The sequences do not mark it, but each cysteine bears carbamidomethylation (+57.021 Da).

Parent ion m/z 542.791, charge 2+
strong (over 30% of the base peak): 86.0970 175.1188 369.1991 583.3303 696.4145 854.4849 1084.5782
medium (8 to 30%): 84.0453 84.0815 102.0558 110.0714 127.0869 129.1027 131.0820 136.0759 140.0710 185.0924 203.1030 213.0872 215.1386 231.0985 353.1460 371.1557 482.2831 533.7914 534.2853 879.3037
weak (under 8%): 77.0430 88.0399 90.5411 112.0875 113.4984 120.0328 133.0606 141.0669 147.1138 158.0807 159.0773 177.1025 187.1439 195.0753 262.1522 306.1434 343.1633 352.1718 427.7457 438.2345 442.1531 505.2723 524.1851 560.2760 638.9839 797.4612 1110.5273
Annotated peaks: 175.1188 y1, 369.1991 y3, 482.2831 y4, 583.3303 y5, 696.4145 y6, 797.4612 y7, 854.4849 y8, 427.7457 y8++, 231.0985 b2, 352.1718 y3-NH3, 213.0872 b2-H2O, 371.1557 b4-H2O, 102.0558 a1, 203.1030 a2, 1084.5782 prec, 131.0820 internal TG-CO, 141.0669 internal TG-H2O, 159.0773 internal TG, 187.1439 internal TI-CO, 215.1386 internal TI, 84.0453 imm. E-H2O, 86.0970 imm. L/I, 110.0714 imm. H, 112.0875 imm. R-NH3
Potential peptides:
- ETGTITLGHR: 0.99
Elemental formula: C45H77N15O16
Calculated mass: 1083.5673 Da
Explained intensity: 70%
Backbone bonds with an ion: 7 of 9
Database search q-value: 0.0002
Organism: Pseudomonas aeruginosa

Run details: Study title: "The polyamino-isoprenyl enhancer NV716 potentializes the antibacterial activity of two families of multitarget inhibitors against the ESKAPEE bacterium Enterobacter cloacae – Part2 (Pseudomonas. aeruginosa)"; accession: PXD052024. organism=Pseudomonas aeruginosa BWHPSA046. Recorded for this sample: strain: PAO1; material: total cell lysate; extract: streptavidin enrichment of desthiobiotin-clicked proteins. Proteolysis: trypsin. The experiment used Q Exactive Plus as its mass spectrometer. Where isotope peaks gave a fragment's charge, it was converted to its singly charged m/z.